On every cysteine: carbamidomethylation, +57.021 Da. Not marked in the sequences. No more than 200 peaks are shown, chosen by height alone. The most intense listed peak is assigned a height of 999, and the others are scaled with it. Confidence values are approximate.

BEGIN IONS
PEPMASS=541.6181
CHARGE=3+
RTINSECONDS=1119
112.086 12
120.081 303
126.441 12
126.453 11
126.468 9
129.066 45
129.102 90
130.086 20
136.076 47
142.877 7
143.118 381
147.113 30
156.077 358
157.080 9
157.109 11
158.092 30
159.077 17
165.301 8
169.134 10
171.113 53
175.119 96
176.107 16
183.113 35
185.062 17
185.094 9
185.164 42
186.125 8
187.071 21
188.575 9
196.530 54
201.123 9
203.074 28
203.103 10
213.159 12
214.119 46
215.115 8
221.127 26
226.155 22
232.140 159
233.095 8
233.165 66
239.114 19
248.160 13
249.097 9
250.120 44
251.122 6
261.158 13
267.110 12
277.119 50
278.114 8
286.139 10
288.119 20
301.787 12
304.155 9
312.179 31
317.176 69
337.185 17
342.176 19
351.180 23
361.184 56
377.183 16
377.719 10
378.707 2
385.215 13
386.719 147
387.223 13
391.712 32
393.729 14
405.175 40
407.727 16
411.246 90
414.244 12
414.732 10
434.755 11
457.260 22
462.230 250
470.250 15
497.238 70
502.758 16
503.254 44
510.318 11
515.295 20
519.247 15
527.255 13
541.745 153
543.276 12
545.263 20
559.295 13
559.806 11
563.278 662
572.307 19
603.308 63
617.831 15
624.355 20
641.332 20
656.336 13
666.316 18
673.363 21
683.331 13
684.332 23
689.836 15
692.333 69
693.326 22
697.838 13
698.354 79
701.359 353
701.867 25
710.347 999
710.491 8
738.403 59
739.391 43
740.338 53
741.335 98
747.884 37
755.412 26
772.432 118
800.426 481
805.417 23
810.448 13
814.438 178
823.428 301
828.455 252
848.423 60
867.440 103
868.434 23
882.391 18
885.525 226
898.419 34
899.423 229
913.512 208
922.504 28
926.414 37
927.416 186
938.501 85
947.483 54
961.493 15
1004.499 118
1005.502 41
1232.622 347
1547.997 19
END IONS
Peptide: RKETGEVLFTTEGR (90%)
PTMs: none; Matched intensity: 48%; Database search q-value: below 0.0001; Neutral mass: 1621.832 Da; Order taken from the database: R1-E3
Assignments: 175.119 y1, 232.140 y2, 361.184 y3, 462.230 y4, 563.278 y5, 710.347 y6, 823.428 y7, 922.504 y8, 414.244 b3, 515.295 b4, 572.307 b5, 701.359 b6, 351.180 b6 2+, 800.426 b7, 913.512 b8, 457.260 b8 2+, 157.109 y1-H2O, 158.092 y1-NH3, 215.115 y2-NH3, 545.263 y5-H2O, 692.333 y6-H2O, 693.326 y6-NH3, 805.417 y7-H2O, 684.332 b6-NH3, 342.176 b6-H2O 2+, 391.712 b7-H2O 2+, 673.363 a6, 772.432 a7, 159.077 internal TG, 185.094 internal TT-H2O, 185.164 internal VL-CO, 187.071 internal GE, 203.103 internal TT, 213.159 internal VL, 233.165 internal LF-CO, 261.158 internal LF, 286.139 internal GEV, 288.119 internal ETG, 112.086 imm R-NH3, 120.081 imm F

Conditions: The origin of the sample is Sordaria macrospora. Recorded for this sample: strain: R19027 (wild type); genotype: wild type; genome: PRJNA391581; material: mycelium; time: 7 days; medium: BMM liquid medium; method: trypsin digestion, pH 8. Proteolytic enzyme: trypsin.